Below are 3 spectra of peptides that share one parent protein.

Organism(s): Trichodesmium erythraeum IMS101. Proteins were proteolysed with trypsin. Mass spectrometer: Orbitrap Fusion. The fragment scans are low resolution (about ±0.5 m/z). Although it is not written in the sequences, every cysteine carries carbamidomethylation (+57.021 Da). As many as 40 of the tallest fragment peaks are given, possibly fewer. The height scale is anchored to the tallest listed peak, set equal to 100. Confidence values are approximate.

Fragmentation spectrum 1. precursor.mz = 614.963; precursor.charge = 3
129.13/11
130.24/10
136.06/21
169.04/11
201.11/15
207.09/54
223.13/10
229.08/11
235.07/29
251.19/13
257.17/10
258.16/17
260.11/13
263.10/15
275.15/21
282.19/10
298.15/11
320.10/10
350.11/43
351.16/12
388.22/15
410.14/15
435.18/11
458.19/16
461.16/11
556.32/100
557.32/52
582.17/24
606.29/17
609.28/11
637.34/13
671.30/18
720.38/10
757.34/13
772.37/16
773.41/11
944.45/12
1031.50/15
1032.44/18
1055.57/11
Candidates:
1. SFDISYVSGDTDPAIQK [99%]
Assignments: {"556.32": "y5", "207.09": "a2", "350.11": "b3", "235.07": "b2", "275.15": "y2", "136.06": "Imm-Y", "671.30": "y6", "258.16": "y2-NH3", "772.37": "y7", "388.22": "y3", "1031.50": "y10", "944.45": "y9", "351.16": "b3 isotope", "435.18": "a4 or y8-H2O++", "609.28": "parent-H2O+++", "257.17": "y2-H2O"}

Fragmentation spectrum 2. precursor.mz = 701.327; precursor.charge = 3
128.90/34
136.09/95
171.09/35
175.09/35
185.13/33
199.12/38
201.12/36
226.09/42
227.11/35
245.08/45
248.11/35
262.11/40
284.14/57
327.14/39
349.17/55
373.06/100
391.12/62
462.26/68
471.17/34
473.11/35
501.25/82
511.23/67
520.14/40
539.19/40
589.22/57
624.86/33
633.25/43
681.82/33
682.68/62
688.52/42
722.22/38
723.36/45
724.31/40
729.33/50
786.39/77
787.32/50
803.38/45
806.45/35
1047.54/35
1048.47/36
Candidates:
1. ENM[Oxidation]FPQYEDEDLILTTK [99%]
Assignments: {"373.06": "b3-H2O", "136.09": "Imm-Y", "462.26": "y4", "391.12": "b3", "589.22": "y10++", "349.17": "y3", "803.38": "y7", "688.52": "y6", "226.09": "b2-H2O", "520.14": "b4-H2O", "1047.54": "y9", "248.11": "y2"}

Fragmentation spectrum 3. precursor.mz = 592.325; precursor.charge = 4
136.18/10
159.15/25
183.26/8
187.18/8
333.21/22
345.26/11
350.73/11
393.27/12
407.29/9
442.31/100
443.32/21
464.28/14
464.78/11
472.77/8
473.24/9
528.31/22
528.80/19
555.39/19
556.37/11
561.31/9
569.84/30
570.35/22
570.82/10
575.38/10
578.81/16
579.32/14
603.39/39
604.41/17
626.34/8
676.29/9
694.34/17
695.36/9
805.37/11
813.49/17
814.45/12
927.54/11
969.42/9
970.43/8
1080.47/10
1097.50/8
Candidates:
1. VHRPIPLNQTIQFQTPYWK [99%]
Assignments: {"603.39": "b5", "569.84": "b10-H2O++", "159.15": "Imm-W", "333.21": "y2", "528.31": "b9++", "604.41": "b5 isotope", "694.34": "y5", "813.49": "b7", "578.81": "b10++", "464.28": "b8++", "393.27": "b3", "350.73": "b6++", "805.37": "y6-NH3", "927.54": "b8", "136.18": "Imm-Y", "575.38": "a5 or y4-H2O", "1080.47": "y8-NH3", "473.24": "b4-NH3", "407.29": "b7++", "969.42": "y7", "695.36": "y5 isotope", "676.29": "y5-H2O", "626.34": "b11-H2O++", "1097.50": "y8"}

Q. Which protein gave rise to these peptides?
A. Glycine amidinotransferase (Tery_3130, Q10ZR4).

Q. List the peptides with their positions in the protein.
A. VHRPIPLNQTIQFQTPYWK (93-111), SFDISYVSGDTDPAIQK (174-190), ENMFPQYEDEDLILTTK (296-312).

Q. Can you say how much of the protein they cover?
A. 53 of 379 residues covered (14%).